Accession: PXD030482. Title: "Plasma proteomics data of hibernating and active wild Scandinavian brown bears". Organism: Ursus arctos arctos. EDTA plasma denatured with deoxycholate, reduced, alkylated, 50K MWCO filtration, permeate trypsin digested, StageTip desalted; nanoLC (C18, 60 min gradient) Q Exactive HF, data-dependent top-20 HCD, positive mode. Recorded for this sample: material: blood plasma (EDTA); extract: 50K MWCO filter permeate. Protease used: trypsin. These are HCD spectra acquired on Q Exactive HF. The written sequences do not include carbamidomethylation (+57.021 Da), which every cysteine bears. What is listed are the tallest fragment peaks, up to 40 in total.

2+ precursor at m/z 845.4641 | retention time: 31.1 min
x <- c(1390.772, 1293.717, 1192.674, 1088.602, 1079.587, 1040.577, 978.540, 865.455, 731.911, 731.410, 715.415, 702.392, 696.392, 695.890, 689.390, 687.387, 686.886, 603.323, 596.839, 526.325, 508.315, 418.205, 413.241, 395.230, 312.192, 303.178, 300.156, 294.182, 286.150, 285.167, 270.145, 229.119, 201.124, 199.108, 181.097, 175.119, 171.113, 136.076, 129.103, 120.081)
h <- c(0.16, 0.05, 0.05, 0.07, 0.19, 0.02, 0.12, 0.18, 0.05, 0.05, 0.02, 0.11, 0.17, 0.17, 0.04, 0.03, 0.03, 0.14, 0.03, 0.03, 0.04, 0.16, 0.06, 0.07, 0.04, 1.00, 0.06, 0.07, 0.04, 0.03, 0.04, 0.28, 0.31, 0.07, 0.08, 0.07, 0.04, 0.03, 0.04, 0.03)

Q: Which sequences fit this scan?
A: DIAPTLTLYVGKN(+0.98)QR
Reliability: firm

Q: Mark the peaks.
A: 136.076 [Y immonium] | 171.113 [internal PT-CO] | 175.119 [y1] | 181.097 [internal PT-H2O] | 199.108 [internal PT] | 201.124 [a2] | 229.119 [b2] | 270.145 [internal APT] | 285.167 [y2-H2O] | 286.150 [y2-NH3] | 294.182 [internal PTL-H2O] | 300.156 [b3] | 303.178 [y2] | 312.192 [internal PTL] | 413.241 [internal PTLT] | 418.205 [y3] | 526.325 [internal PTLTL] | 596.839 [y10++] | 603.323 [y5] | 686.886 [y12-H2O++] | 687.387 [y12-H2O++ 13C] | 689.390 [internal PTLTLY] | 695.890 [y12++] | 696.392 [y12++ 13C] | 702.392 [y6] | 731.410 [y13++] | 731.911 [y13++ 13C] | 865.455 [y7] | 978.540 [y8] | 1079.587 [y9] | 1192.674 [y10] | 1293.717 [y11] | 1390.772 [y12]

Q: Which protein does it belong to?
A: Haptoglobin (A0A452S2W8, Ursus americanus), residues 156 to 170; number of other genes with the same peptide: 1.